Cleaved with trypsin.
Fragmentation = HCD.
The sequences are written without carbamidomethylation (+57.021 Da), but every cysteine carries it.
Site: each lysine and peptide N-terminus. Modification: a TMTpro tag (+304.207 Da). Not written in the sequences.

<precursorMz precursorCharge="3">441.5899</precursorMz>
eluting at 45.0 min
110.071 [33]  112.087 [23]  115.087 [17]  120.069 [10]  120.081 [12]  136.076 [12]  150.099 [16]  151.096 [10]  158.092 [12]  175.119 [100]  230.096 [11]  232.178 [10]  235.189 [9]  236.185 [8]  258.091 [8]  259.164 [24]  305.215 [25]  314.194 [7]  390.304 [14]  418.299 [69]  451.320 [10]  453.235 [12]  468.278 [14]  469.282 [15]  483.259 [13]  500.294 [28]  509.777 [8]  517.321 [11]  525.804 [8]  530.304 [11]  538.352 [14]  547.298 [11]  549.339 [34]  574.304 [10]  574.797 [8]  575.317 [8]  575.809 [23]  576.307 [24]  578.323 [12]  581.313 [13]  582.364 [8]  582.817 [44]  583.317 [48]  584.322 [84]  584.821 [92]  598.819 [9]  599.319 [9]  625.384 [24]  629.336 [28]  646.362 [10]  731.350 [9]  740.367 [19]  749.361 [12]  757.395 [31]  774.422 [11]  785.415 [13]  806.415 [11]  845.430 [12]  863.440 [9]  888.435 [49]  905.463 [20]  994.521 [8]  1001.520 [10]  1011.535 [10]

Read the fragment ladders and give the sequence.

Precursor neutral mass is 1321.748 Da (m/z 441.5899, charge state 3+).

y ions: C-terminus first, starting mass water plus a proton (19.018):
y1 175.119: +156.101 = R
y(n) 517.321: +342.202 = a gap that this step does not resolve
y(n) 646.362: +129.041 = E
y(n) 774.422: +128.060 = Q
y(n) 905.463: +131.041 = M
Difference between MH+ and the last y ion: 417.29 = L/I with the terminal +304.21

b ladder, starting at 1.007 for a proton, read from the N-terminus:
b1 418.299: +417.292 = L/I with the terminal +304.21
b2 549.339: +131.040 = M

These singly charged ions give only part of the sequence: LMQE[342.202 Da]R. Any L could be I.

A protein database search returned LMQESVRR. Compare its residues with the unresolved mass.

342.202 Da is SVR, whose residues add up to 342.202.
The whole peptide comes to 1321.746 Da, against 1321.748 measured.

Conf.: very high, 99%
Fragment assignments:
112.087 imm R-NH3
158.092 y1-NH3
175.119 y1
259.164 y4 2+
305.215 cleaved tag
314.194 y2-NH3
390.304 a1
418.299 b1
453.235 y7 2+
500.294 y4-NH3
517.321 y4
549.339 b2
629.336 y5-NH3
646.362 y5
757.395 y6-NH3
774.422 y6
888.435 y7-NH3
905.463 y7